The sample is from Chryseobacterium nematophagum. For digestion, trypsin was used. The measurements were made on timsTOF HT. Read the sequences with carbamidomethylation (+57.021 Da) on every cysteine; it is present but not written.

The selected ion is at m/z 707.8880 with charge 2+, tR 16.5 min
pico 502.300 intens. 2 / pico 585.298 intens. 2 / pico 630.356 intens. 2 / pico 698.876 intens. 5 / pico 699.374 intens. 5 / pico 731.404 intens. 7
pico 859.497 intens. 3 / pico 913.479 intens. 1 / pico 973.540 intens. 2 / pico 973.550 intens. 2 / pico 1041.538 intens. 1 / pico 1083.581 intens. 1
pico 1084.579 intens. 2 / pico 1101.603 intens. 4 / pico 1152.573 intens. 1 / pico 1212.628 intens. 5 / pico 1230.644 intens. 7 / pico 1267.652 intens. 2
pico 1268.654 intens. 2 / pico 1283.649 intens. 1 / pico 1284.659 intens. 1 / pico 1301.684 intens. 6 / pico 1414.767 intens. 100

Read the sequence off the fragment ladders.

Since the precursor at m/z 707.8880 has charge 2+, its neutral mass is 1413.761 Da.

Take water plus a proton (19.018) as the start and read the y series from the C-terminus:
y ion 502.300: +483.282 = unidentified residues
y ion 630.356: +128.056 = Q
y ion 731.404: +101.048 = T
y ion 859.497: +128.093 = K
y ion 973.540: +114.043 = N
y ion 1101.603: +128.063 = Q
y ion 1230.644: +129.041 = E
y ion 1301.684: +71.040 = A
From the last y ion to the whole peptide (MH+): 113.08 = L/I

Series: b; read from: N-terminus; start: a proton (1.007):
b ion 913.479: +912.472 = unidentified residues
b ion 1041.538: +128.059 = Q
b ion 1268.654: +227.116 = a gap that may be L/I + N, or Q + V (this step gives no order)
MH+ less water exceeds the last b ion by 128.10, corresponding to K

That gives LAEQNKTQQ[227.116]K; these steps do not settle the rest. Any L could be I.

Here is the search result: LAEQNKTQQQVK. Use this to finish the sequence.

The gap of 227.116 is QV, calculated 227.127.
Calculated mass 1413.758 Da; observed 1413.761 Da.

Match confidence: confident
What each peak is:
| m/z | ion |
|---|---|
| 502.300 | y4 |
| 630.356 | y5 |
| 731.404 | y6 |
| 859.497 | y7 |
| 973.540 | y8 |
| 1101.603 | y9 |
| 1230.644 | y10 |
| 1301.684 | y11 |
| 913.479 | b8 |
| 1041.538 | b9 |
| 585.298 | b10 2+ |
| 1268.654 | b11 |
| 1083.581 | y9-H2O |
| 1084.579 | y9-NH3 |
| 1212.628 | y10-H2O |
| 1283.649 | y11-H2O |
| 1284.659 | y11-NH3 |
| 1152.573 | b10-NH3 |
| 698.876 | precursor-H2O 2+ |
| 699.374 | precursor-NH3 2+ |
| 1414.767 | precursor |